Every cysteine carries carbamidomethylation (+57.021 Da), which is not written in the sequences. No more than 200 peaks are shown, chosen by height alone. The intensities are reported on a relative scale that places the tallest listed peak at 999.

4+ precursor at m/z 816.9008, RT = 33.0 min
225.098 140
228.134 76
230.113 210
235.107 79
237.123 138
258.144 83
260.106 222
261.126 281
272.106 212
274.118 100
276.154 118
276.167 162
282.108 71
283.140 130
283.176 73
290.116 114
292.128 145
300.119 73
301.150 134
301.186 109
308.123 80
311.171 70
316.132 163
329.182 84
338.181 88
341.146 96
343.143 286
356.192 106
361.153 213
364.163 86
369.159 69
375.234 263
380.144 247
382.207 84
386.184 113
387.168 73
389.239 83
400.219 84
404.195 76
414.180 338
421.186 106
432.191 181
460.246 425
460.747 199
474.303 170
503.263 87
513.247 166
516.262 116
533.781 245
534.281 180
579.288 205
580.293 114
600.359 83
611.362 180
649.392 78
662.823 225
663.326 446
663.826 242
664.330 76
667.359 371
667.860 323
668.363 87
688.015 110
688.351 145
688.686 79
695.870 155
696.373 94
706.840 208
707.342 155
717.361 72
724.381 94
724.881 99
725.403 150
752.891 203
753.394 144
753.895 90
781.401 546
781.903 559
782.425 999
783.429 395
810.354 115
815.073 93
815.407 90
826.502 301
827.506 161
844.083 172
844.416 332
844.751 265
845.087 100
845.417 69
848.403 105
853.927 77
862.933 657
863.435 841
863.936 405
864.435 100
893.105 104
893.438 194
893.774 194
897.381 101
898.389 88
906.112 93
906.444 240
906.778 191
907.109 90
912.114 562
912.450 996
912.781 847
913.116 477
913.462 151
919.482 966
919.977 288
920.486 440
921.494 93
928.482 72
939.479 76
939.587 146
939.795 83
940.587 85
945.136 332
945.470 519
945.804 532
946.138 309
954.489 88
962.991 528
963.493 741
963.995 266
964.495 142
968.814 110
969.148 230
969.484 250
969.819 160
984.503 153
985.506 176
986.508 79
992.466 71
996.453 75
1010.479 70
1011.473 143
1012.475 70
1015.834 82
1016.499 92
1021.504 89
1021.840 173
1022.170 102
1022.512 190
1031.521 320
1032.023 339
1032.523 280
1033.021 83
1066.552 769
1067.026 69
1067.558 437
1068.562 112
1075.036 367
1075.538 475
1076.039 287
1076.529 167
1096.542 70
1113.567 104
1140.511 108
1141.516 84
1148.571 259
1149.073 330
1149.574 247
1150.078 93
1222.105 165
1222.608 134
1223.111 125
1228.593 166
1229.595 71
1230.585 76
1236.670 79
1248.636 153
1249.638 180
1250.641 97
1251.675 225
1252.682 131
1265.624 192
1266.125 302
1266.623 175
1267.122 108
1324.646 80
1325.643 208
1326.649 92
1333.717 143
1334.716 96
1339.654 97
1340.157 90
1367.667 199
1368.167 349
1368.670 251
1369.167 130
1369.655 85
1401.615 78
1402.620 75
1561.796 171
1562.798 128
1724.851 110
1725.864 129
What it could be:
1. AMGTAVGFSFFSHSIYGGGGPGIFHGNHVVTR - 99%
Formula: C149H214N42O40S; Calculated monoisotopic mass: 3263.5723 Da; Precursor error: +0.5 ppm; Bonds covered: 26 of 31; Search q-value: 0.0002; Neutral mass: 3263.574 Da
Ion assignments: 782.425 is y7, 912.450 is y26 3+ 13C, 919.482 is y8, 912.781 is y26 3+ 13C2, 863.435 is y17 2+ 13C, 1066.552 is y9, 963.493 is y19 2+ 13C, 862.933 is y17 2+, 912.114 is y26 3+, 781.903 is y16 2+ 13C, 781.401 is y16 2+, 945.804 is y27 3+ 13C2, 962.991 is y19 2+, 945.470 is y27 3+ 13C, 913.116 is y26 3+ 13C3, 1075.538 is y21 2+ 13C, 920.486 is y8 13C, 1067.558 is y9 13C, 460.246 is y8 2+, 863.936 is y17 2+ 13C2, 783.429 is y7 13C, 667.359 is y12 2+, 1075.036 is y21 2+, 1368.167 is y26 2+ 13C, 1032.023 is y20 2+ 13C, 414.180 is b5-H2O, 945.136 is y27 3+, 844.416 is y24 3+ 13C, 1149.073 is y22 2+ 13C, 667.860 is y12 2+ 13C, 1031.521 is y20 2+, 946.138 is y27 3+ 13C3, 1266.125 is y24 2+ 13C, 1076.039 is y21 2+ 13C2, 343.143 is b4-H2O, 1032.523 is y20 2+ 13C2, 963.995 is y19 2+ 13C2, 844.751 is y24 3+ 13C2, 375.234 is y3, 1148.571 is y22 2+, 1368.670 is y26 2+ 13C2, 969.484 is y28 3+ 13C2, 1149.574 is y22 2+ 13C2, 533.781 is y9 2+, 969.148 is y28 3+ 13C, 260.106 is b3, 361.153 is b4, 272.106 is int(MGT-H2O), 230.113 is int(GTA), 752.891 is y15 2+, 460.747 is y8 2+ 13C, 1367.667 is y26 2+, 893.438 is y25 3+ 13C, 893.774 is y25 3+ 13C2, 1265.624 is y24 2+, 1022.512 is y30 3+ 13C3, 432.191 is b5, 534.281 is y9 2+ 13C, 611.362 is y5, 1266.623 is y24 2+ 13C2, 1021.840 is y30 3+ 13C, 844.083 is y24 3+, 1561.796 is y16, 474.303 is y4, 513.247 is b6-H2O, 1222.105 is y23 2+, 276.167 is y2, 969.819 is y28 3+ 13C3, 695.870 is y13 2+, 725.403 is y6, 688.351 is y20 3+ 13C, 292.128 is int(GFS), 753.394 is y15 2+ 13C, 1333.717 is y12, 964.495 is y19 2+ 13C3, 225.098 is int(SH), 1222.608 is y23 2+ 13C, 1369.167 is y26 2+ 13C3, 1725.864 is y17 13C, 1562.798 is y16 13C, 1223.111 is y23 2+ 13C2, 290.116 is int(MGT), 1068.562 is y9 13C2, 688.015 is y20 3+, 968.814 is y28 3+, 1724.851 is y17, 1267.122 is y24 2+ 13C3, 356.192 is y9 3+, 893.105 is y25 3+, 1022.170 is y30 3+ 13C2, 864.435 is y17 2+ 13C3, 845.087 is y24 3+ 13C3, 274.118 is int(GFS-H2O), 724.881 is y14 2+ 13C, 1334.716 is y12 13C, 696.373 is y13 2+ 13C, 724.381 is y14 2+, 1150.078 is y22 2+ 13C3, 815.073 is y23 3+, 921.494 is y8 13C2, 815.407 is y23 3+ 13C, 753.895 is y15 2+ 13C2, 1021.504 is y30 3+, 338.181 is int(HSI), 668.363 is y12 2+ 13C2, 329.182 is int(GTAV), 1033.021 is y20 2+ 13C3, 235.107 is int(FS), 688.686 is y20 3+ 13C2, 853.927 is y17-H2O 2+, 228.134 is int(AVG), 404.195 is a5

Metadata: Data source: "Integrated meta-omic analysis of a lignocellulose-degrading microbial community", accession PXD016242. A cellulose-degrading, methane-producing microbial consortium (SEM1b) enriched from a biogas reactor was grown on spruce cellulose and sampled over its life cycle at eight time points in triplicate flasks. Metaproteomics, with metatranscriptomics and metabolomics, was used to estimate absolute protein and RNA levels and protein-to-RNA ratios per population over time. Conditions of this sample: organism: SEM1b microbial consortium (Ruminiclostridium thermocellum, Coprothermobacter proteolyticus, Methanothermobacter thermautotrophicus and others); material: cells from culture; medium: spruce cellulose medium; time: 13 h. The proteins had been digested by trypsin. The instrument was Q Exactive, and the fragmentation method was HCD.